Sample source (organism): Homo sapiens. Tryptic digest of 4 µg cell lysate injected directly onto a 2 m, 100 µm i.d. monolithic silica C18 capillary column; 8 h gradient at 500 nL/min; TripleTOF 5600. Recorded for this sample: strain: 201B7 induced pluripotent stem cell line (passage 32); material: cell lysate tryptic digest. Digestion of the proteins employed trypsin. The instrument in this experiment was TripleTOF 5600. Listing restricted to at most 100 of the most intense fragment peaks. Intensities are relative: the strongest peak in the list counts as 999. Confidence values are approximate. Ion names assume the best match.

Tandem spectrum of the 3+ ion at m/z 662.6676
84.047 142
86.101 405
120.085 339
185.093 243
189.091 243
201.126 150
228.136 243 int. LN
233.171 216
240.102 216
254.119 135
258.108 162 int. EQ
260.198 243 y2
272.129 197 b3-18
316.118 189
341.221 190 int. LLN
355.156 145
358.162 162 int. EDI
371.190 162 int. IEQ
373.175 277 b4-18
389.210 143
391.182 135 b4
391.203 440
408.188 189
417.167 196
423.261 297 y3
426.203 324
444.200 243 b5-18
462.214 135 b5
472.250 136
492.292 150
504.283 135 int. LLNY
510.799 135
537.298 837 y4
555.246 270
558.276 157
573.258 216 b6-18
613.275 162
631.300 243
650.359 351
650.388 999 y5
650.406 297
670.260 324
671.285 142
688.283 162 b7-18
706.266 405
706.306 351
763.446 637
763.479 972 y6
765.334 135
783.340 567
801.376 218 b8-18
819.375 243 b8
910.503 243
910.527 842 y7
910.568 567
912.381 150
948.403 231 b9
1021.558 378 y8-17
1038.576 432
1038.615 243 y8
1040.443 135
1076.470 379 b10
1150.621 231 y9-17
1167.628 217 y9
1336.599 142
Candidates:
* STTTAEDIEQFLLNYLK (99%)
Explained intensity: 47% | Protein: TELO2-interacting protein 1 homolog (TTI1, O43156) | Residues: 802-818 | Organism: Homo sapiens | Measured neutral mass: 1984.981 Da